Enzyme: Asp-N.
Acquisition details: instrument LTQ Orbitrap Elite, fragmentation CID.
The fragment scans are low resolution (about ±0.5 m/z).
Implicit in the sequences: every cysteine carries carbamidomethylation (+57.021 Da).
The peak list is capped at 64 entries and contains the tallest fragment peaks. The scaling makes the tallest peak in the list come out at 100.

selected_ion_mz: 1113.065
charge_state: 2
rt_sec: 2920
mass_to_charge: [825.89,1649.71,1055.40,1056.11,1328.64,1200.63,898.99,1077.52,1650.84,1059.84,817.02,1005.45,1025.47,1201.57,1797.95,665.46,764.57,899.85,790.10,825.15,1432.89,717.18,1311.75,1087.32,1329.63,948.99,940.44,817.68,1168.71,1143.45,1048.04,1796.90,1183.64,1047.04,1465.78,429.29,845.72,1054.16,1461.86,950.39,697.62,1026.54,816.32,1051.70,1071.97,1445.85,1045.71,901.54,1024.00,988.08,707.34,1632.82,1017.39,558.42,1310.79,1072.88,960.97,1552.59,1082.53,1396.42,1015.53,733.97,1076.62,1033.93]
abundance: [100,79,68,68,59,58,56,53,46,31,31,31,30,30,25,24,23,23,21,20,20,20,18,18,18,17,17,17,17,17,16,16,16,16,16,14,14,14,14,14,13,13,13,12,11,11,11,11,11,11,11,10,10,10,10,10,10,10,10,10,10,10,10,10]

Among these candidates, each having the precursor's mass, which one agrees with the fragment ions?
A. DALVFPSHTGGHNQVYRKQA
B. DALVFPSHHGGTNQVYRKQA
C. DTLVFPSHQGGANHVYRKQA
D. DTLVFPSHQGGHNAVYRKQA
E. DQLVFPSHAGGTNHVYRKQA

The answer is C. b and y ions matched: 9 for A, 5 for B, 20 for C, 18 for D and 7 for E.

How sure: 99%
Fragment assignments:
665.46: y5
764.57: y6
901.54: y7
1015.53: y8
1143.45: y10
1200.63: y11
1328.64: y12
1465.78: y13
1552.59: y14
1649.71: y15
825.89: y15++
1796.90: y16
898.99: y16++
1005.45: y18++
1055.40: y19++
429.29: b4
1025.47: b9
1082.53: b10
1461.86: b14
1183.64: y11-NH3
1632.82: y15-NH3
558.42: b5-H2O
1026.54: b9 M+1
1201.57: y11 M+1
1329.63: y12 M+1
1650.84: y15 M+1